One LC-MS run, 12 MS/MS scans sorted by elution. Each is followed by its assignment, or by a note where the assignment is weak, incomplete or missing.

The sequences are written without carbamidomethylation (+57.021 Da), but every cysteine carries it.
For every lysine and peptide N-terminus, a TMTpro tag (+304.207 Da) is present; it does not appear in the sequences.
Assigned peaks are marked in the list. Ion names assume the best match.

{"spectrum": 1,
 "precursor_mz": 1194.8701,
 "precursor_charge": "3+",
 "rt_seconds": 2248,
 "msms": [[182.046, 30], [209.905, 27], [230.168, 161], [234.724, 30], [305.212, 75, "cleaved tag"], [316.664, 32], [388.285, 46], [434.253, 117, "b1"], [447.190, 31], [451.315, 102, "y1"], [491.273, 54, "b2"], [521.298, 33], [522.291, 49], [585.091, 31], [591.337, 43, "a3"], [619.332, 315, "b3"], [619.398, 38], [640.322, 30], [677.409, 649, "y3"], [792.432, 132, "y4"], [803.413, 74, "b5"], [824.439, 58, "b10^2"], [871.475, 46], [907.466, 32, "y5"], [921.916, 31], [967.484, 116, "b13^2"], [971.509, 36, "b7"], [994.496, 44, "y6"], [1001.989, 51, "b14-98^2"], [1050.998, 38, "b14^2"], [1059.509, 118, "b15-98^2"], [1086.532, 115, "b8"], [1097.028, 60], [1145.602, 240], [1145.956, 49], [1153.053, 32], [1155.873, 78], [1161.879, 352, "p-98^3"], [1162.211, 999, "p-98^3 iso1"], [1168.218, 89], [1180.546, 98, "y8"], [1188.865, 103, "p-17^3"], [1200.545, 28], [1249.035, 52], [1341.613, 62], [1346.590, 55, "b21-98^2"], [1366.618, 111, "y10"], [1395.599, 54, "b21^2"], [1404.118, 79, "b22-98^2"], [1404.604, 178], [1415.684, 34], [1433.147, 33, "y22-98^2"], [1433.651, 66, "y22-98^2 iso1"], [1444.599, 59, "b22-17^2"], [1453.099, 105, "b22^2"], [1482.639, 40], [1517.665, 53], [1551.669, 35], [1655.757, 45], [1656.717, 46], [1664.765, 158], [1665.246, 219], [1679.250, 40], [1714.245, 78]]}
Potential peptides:
* EGQPSPADEKGNDS[Phospho]DGEGESDDPEK selected as M+1 (confidence 99%)
Matched intensity: 66%; Stretches of unproven order: P4-S5, P6-A7, E9-K10, G11-D13, G16-E17, G18-E19, P23-E24

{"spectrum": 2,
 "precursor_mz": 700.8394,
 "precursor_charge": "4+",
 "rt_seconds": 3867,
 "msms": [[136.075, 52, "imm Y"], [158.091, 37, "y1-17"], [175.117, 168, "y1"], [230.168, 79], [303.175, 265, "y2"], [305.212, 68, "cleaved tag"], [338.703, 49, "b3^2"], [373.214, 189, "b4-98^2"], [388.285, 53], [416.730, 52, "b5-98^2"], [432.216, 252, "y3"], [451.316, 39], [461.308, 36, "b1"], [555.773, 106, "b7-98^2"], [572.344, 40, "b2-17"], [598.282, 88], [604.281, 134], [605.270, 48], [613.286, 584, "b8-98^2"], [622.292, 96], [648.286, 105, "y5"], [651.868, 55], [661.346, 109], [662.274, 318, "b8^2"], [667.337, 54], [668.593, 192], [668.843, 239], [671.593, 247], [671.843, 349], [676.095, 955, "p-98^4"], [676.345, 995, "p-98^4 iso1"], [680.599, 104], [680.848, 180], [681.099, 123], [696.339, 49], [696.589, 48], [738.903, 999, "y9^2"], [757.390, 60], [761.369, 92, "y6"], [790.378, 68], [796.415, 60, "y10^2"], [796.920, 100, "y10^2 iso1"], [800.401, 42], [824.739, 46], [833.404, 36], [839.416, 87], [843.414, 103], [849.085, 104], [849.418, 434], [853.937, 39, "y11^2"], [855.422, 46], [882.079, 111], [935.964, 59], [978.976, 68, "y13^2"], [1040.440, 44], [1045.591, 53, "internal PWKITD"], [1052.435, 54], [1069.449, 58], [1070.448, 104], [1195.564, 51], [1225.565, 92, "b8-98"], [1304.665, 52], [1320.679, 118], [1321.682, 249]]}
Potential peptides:
* RQSS[Phospho]SYDDPWKITDEQR selected as M+1 (confidence 95%)
Matched intensity: 58%; Stretches of unproven order: Q2-S3, S5-Y6, P9-K11, T13-D14

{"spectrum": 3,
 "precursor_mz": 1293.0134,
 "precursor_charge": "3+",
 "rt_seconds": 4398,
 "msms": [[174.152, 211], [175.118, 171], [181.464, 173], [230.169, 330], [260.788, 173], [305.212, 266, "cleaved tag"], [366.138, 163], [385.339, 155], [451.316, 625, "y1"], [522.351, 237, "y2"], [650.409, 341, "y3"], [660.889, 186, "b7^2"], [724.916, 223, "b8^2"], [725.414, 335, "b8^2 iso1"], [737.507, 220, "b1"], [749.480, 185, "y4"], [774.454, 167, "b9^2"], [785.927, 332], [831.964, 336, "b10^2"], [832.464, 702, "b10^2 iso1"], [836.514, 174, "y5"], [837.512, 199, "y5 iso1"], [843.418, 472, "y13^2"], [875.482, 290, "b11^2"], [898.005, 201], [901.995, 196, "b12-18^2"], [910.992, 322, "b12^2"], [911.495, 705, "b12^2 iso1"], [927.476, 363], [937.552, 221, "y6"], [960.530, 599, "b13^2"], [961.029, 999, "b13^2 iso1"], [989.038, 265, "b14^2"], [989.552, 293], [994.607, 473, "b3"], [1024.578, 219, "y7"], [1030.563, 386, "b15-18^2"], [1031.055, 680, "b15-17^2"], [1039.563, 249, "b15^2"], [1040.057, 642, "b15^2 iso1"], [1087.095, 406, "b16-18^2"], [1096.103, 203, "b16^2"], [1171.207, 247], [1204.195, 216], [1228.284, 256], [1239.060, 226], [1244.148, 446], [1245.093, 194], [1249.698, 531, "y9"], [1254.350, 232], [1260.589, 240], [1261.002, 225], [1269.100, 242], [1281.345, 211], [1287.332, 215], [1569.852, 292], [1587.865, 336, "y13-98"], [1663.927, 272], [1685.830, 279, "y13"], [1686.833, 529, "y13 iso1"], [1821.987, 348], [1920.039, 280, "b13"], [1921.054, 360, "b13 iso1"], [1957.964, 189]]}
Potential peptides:
* KQEGPATQVDSAVGTLPATS[Phospho]PQSTSVQAK selected as M+1 (confidence 90%)
* KQEGPATQVDSAVGTLPAT[Phospho]SPQSTSVQAK selected as M+1 (confidence 5%)
Localization is not certain.
Matched intensity: 68%; Stretches of unproven order: Q2-E3, G4-T7, P17-S20, P21-Q22

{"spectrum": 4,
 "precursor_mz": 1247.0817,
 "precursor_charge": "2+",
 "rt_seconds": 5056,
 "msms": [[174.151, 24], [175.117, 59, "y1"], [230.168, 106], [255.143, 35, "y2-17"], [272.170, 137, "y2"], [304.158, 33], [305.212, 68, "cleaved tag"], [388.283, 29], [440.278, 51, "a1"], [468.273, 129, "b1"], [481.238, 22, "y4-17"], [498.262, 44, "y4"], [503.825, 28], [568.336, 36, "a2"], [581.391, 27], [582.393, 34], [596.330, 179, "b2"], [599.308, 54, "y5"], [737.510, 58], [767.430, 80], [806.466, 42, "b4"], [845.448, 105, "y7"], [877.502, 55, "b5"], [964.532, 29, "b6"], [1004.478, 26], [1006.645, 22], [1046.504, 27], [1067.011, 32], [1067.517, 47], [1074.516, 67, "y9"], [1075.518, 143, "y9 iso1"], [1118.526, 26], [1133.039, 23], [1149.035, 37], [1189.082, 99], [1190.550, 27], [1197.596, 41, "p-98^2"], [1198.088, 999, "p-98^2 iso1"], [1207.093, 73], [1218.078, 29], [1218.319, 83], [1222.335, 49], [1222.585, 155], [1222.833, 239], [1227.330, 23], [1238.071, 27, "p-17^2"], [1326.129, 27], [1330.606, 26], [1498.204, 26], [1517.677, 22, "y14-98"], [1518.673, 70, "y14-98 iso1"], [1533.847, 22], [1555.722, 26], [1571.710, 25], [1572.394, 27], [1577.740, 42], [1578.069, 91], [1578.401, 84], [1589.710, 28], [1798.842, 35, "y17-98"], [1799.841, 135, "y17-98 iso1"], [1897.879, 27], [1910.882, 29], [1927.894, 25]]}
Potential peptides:
* YQPLASTAS[Phospho]DNDFVTPEPR selected as M+1 (confidence 55%)
* YQPLAST[Phospho]ASDNDFVTPEPR selected as M+1 (confidence 35%)
Localization is not certain.

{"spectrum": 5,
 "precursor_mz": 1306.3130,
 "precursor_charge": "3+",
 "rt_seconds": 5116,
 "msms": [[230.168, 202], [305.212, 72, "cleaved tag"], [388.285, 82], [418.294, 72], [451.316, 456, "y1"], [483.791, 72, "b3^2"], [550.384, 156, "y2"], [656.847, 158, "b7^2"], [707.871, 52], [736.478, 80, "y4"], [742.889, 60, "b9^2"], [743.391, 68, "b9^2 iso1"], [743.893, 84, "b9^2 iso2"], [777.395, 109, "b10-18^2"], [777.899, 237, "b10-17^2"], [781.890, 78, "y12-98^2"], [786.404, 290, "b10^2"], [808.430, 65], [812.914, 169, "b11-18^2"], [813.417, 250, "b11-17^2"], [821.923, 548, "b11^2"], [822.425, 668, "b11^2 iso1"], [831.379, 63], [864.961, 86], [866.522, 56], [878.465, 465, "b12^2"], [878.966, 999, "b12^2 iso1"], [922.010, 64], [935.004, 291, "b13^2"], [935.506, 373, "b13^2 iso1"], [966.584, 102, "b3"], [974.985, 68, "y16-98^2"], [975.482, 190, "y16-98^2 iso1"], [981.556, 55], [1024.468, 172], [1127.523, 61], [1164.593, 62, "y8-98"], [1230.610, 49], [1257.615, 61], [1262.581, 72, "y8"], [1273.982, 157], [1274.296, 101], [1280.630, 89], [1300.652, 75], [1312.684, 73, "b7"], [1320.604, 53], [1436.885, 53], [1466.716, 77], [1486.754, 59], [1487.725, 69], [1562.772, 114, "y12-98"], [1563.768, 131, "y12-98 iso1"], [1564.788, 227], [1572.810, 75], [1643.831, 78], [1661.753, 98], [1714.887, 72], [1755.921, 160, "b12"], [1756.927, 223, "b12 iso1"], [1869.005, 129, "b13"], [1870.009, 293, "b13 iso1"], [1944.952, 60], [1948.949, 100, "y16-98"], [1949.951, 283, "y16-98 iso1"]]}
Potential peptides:
* NKDSGSDTASAIIPSTTPSVDS[Phospho]DDESVVK selected as M+2 (confidence 75%)
* NKDSGSDTASAIIPSTTPSVDSDDES[Phospho]VVK selected as M+2 (confidence 15%)
Localization is not certain.

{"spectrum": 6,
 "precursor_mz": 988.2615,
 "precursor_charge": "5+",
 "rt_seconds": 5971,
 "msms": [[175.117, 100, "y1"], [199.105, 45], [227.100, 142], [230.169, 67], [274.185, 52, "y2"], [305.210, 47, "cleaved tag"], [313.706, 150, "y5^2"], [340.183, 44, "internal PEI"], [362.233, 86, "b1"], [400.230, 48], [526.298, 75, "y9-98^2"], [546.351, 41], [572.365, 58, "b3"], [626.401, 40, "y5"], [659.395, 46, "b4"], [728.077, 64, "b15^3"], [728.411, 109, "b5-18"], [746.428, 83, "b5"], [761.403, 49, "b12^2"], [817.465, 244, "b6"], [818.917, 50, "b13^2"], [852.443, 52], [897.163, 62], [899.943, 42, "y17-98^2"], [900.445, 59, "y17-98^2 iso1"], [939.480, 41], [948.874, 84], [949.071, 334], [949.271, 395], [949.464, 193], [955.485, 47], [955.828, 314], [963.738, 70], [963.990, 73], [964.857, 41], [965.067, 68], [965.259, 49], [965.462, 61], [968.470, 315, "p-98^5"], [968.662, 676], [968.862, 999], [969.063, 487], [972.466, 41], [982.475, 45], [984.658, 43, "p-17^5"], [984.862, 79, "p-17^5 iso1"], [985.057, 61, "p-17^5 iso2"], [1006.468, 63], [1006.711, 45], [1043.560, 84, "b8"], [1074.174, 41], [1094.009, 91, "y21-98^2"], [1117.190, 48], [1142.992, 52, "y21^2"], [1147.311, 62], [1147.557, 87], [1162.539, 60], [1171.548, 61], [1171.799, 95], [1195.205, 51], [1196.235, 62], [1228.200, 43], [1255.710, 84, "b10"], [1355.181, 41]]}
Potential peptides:
* GPLSSAPEIVHEDLKMGS[Phospho]DGESDQASATSSDEVQS[Phospho]PVRVR selected as M+1 (confidence 75%)

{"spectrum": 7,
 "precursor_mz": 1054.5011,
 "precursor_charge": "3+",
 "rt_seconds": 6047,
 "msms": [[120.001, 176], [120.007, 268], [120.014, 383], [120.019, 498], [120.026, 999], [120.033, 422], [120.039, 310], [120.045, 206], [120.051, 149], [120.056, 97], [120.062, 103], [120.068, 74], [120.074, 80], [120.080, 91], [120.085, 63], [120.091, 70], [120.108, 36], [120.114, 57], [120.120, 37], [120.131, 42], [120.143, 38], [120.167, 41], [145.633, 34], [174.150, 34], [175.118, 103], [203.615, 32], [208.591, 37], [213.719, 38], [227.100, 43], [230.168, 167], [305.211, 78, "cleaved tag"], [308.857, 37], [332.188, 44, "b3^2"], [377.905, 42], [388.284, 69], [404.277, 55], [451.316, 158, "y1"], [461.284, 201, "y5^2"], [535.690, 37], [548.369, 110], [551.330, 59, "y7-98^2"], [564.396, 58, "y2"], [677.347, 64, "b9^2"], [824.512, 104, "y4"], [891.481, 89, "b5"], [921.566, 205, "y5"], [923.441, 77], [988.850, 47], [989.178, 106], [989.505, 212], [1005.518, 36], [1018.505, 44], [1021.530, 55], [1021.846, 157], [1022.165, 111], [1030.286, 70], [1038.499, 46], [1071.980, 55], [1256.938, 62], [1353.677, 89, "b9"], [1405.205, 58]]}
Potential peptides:
* RSDLDLGYEPEGSAS[Phospho]PT[Phospho]PPYLK selected as M+1 (confidence 65%)
* RSDLDLGYEPEGS[Phospho]ASPT[Phospho]PPYLK selected as M+1 (confidence 15%)
Localization is not certain.

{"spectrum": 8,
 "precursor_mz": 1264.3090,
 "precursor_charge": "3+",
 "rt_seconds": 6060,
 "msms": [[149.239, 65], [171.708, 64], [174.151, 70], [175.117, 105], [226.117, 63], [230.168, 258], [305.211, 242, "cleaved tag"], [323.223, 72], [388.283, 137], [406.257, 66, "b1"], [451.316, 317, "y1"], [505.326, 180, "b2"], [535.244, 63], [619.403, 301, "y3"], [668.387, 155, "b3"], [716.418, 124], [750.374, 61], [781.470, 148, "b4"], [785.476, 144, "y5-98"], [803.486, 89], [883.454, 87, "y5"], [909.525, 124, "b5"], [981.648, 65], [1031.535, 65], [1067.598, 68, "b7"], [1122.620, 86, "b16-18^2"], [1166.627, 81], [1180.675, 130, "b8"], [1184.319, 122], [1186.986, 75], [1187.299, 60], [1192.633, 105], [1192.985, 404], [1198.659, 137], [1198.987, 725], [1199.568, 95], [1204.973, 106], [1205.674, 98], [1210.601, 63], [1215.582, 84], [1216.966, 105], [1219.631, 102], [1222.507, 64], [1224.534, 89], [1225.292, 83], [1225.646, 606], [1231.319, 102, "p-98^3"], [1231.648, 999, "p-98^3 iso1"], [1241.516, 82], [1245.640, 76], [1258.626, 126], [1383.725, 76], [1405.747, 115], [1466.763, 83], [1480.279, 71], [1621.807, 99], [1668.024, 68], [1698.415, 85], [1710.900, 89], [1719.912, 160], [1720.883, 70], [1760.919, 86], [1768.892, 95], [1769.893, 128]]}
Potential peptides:
* TVYLQSALSSSTSAEKFPS[Phospho]PHPS[Phospho]PAK selected as M+1 (confidence 30%)
* TVYLQSALSS[Phospho]STSAEKFPSPHPS[Phospho]PAK selected as M+1 (confidence 15%)
* TVYLQSALSSS[Phospho]TSAEKFPSPHPS[Phospho]PAK selected as M+1 (confidence 10%)
* TVYLQSALSSSTS[Phospho]AEKFPSPHPS[Phospho]PAK selected as M+1 (confidence 10%)
Localization is not certain.

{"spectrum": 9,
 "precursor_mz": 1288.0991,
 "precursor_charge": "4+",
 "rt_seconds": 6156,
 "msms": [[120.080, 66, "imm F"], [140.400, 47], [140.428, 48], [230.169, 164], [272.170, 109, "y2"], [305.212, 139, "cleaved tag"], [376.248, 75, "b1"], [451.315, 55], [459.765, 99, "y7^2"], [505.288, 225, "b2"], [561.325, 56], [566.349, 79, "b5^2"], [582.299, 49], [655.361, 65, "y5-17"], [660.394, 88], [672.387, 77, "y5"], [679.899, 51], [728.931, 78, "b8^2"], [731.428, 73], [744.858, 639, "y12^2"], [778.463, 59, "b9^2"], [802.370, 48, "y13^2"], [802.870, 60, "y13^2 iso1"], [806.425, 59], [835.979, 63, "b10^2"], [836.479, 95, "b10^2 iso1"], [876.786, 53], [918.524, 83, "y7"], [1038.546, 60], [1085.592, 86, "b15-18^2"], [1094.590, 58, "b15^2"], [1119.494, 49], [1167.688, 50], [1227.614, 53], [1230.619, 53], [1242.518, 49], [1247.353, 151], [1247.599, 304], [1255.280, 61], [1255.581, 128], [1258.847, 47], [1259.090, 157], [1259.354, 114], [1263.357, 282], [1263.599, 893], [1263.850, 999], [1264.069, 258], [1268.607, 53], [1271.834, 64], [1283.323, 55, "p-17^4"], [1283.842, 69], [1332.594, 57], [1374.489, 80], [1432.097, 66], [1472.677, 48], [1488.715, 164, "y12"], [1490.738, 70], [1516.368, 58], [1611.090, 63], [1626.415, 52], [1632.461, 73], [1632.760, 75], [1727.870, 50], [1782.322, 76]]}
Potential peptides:
* AEPPKPEVVDSTESIPVS[Phospho]DEDSDAM[Oxidation]VDDPNDEDFVPFRPR selected as M+2 (confidence 30%)
* AEPPKPEVVDS[Phospho]TESIPVSDEDSDAM[Oxidation]VDDPNDEDFVPFRPR selected as M+2 (confidence 20%)
* AEPPKPEVVDSTES[Phospho]IPVSDEDSDAM[Oxidation]VDDPNDEDFVPFRPR selected as M+2 (confidence 20%)
* AEPPKPEVVDSTESIPVSDEDS[Phospho]DAM[Oxidation]VDDPNDEDFVPFRPR selected as M+2 (confidence 10%)
Localization is not certain.

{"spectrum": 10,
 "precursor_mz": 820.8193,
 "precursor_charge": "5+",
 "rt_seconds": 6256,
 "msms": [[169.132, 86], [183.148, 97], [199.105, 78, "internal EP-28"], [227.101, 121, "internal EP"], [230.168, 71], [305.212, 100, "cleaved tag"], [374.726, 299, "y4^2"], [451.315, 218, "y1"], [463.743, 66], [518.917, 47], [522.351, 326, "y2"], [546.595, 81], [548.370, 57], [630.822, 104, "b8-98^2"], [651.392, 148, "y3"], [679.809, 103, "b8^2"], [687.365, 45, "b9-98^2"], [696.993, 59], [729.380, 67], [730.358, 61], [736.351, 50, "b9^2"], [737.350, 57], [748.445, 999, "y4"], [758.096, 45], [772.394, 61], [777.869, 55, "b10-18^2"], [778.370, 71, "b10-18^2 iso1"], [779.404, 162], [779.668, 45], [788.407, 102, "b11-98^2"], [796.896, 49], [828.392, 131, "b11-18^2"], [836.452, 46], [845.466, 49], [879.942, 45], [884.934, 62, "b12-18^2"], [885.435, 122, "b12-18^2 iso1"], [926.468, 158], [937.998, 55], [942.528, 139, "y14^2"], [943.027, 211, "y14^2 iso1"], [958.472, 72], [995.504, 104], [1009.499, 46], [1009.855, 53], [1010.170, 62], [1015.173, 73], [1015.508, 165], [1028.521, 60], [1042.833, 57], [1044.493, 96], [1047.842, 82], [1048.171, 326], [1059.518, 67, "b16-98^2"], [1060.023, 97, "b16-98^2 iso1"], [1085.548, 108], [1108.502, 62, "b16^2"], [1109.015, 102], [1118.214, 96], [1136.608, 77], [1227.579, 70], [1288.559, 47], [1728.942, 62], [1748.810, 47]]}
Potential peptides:
* LRSFS[Phospho]MHDLTTIQGDEPVGQRPYQPLPEAK selected as M+1 (confidence 55%)
* LRS[Phospho]FSMHDLTTIQGDEPVGQRPYQPLPEAK selected as M+1 (confidence 30%)
* LRS[Phospho]FSMHDLTTIQ[Deamidated]GDEPVGQRPYQPLPEAK (confidence 5%)

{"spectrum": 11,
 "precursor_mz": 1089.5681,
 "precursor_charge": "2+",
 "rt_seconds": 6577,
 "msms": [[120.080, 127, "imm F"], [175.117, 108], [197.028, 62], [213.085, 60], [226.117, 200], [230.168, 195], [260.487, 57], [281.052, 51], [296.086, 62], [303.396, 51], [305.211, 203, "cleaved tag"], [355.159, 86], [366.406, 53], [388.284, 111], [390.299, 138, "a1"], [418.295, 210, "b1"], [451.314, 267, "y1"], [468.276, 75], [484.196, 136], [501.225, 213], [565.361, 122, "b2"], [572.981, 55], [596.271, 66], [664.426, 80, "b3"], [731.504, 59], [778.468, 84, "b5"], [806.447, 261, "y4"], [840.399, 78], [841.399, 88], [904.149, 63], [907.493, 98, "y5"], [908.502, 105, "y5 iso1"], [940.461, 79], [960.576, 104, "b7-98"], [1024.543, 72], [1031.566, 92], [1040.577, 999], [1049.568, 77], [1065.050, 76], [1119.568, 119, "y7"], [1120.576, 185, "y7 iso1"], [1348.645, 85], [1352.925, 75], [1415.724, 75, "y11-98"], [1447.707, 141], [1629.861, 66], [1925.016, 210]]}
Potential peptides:
* IFVGGLS[Phospho]PDTPEEK selected as M+1 (confidence 99%)
Matched intensity: 36%; Stretches of unproven order: L6-S7, P8-D9, P11-E13

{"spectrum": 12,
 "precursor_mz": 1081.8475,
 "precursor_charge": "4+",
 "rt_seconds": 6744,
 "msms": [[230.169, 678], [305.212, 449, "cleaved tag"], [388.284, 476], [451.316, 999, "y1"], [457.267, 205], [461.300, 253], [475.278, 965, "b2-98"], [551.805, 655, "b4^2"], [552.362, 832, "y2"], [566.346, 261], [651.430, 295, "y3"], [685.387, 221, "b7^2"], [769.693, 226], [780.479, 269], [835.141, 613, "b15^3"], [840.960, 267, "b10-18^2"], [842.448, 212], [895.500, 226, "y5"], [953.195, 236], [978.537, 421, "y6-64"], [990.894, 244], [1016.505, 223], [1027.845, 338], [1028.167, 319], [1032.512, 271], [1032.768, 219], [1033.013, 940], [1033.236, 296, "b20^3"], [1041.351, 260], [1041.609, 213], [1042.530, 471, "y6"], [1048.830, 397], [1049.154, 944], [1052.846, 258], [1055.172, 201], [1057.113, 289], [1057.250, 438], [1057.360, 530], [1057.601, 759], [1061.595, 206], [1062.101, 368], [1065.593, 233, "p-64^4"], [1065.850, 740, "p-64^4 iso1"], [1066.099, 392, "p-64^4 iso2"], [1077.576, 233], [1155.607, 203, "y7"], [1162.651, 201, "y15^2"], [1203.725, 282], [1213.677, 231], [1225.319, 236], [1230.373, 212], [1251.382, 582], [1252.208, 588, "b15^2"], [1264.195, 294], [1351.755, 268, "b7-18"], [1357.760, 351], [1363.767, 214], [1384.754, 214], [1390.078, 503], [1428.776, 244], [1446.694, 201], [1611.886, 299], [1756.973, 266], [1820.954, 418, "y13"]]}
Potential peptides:
* TS[Phospho]PKPAVVETVTTAKPQQIQALM[Oxidation]DEVTK selected as M+1 (confidence 80%)
* T[Phospho]SPKPAVVETVTTAKPQQIQALM[Oxidation]DEVTK selected as M+1 (confidence 15%)
Localization is not certain.

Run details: Species in the dataset: Homo sapiens and Bos taurus. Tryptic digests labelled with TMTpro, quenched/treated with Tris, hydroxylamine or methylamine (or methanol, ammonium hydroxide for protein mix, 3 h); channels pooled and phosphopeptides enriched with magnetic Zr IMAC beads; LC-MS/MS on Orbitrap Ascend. Conditions of this sample: strain: Expi293; material: cell line tryptic peptides; treatment: pooled quench conditions; extract: phosphopeptide enriched (Zr IMAC); pooled channels: Tris, hydroxylamine, methylamine quench. Digestion of the proteins employed trypsin. Recorded with HCD fragmentation (instrument: Orbitrap Ascend).